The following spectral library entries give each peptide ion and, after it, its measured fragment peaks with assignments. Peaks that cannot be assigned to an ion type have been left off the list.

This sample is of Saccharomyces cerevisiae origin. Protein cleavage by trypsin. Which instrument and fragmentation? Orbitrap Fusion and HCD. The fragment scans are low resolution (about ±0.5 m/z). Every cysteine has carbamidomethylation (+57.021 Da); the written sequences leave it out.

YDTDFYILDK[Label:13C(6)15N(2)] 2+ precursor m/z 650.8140
120.07 65 <Imm-F>
155.04 37 <y1>
251.04 75 <a2>
270.17 46 <y2>
279.07 96 <b2>
383.17 69 <y3>
384.16 15 <y3 13C>
477.17 18 <b4-H2O>
495.20 10 <b4>
496.30 49 <y4>
497.18 12 <y4 13C>
659.41 45 <y5>
660.45 13 <y5 13C>
806.44 50 <y6>
807.41 28 <y6 13C>
921.40 40 <y7>
922.36 26 <y7 13C>
1022.47 100 <y8>
1023.49 52 <y8 13C>
1119.58 18 <y9-H2O>
1137.51 36 <y9>
1138.52 25 <y9 13C>
Reliability: 99%

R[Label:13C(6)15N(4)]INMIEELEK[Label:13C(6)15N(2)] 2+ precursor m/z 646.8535
137.03 100 <y1-H2O>
155.03 99 <y1>
263.06 9 <b2-NH3>
266.11 55 <y2-H2O>
284.11 59 <y2>
394.13 10 <b3>
397.19 24 <y3>
398.18 8 <y3 13C>
525.25 19 <b4>
526.22 24 <y4>
637.61 65 <precursor-H2O^2>
767.37 50 <b6>
896.43 100 <b7>
897.43 64 <b7 13C>
1009.54 66 <b8>
1010.53 47 <b8 13C>
1138.57 52 <b9>
1139.53 44 <b9 13C>
Reliability: 99%

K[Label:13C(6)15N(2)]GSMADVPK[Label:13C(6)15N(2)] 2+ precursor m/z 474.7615
137.10 100 <y1-H2O>
155.12 39 <y1>
252.06 82 <y2>
351.16 13 <y3>
483.06 10 <b5>
598.21 26 <b6>
697.31 19 <b7>
812.34 25 <y8>
Reliability: 95%

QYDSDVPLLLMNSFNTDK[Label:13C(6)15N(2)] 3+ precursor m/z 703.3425
120.05 37 <Imm-F>
136.08 19 <Imm-Y>
155.04 12 <y1>
270.14 11 <y2>
371.18 18 <y3>
403.29 66 <b7^2>
485.20 24 <y4>
516.47 27 <b9^2>
581.20 10 <a5>
592.16 25 <b5-NH3>
593.12 12 <b5-NH3 13C>
609.10 17 <b5>
632.18 16 <y5>
680.26 12 <a6>
690.24 36 <b6-H2O>
708.20 97 <b6>
709.28 34 <b6 13C>
719.29 44 <y6>
720.31 11 <y6 13C>
816.33 20 <y7-NH3>
833.34 96 <y7>
834.46 38 <y7 13C>
918.37 67 <b8>
919.38 38 <b8 13C>
947.36 23 <y8-NH3>
948.31 11 <y8-NH3 13C>
964.38 100 <y8>
965.32 57 <y8 13C>
1013.43 11 <b9-H2O>
1031.50 35 <b9>
1032.40 24 <b9 13C>
1077.42 65 <y9>
1078.46 36 <y9 13C>
Reliability: 99%